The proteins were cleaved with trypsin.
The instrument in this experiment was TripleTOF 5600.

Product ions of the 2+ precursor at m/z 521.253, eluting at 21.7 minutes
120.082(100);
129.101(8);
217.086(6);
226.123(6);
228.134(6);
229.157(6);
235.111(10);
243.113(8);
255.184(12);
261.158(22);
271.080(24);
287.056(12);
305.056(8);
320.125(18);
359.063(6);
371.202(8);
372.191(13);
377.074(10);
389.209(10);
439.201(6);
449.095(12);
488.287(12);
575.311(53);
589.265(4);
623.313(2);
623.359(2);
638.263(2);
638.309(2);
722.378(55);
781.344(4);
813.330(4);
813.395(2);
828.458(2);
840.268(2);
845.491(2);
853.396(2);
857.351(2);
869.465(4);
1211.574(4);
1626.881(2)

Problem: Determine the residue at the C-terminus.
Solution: Lysine (K)

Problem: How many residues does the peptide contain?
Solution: 9 amino acid residues.

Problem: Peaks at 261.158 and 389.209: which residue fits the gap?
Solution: The peaks are 128.051 apart, matching glutamine (Q) with residue mass 128.059.

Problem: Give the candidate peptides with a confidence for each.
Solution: {"DGFFSVQNK": "99%"}

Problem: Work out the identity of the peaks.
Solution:
m/z 120.082: Imm-F
m/z 722.378: y6
m/z 575.311: y5
m/z 261.158: y2
m/z 320.125: b3
m/z 372.191: y3-NH3
m/z 488.287: y4
m/z 389.209: y3
m/z 129.101: y1-H2O
m/z 371.202: y3-H2O
m/z 228.134: internal-VQ
m/z 781.344: b7
m/z 869.465: y7

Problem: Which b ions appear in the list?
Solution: b3 and b7.

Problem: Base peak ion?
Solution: The ion observed at m/z 120.082 is Imm-F. It represents the immonium ion of phenylalanine.

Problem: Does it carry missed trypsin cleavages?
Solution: No, none.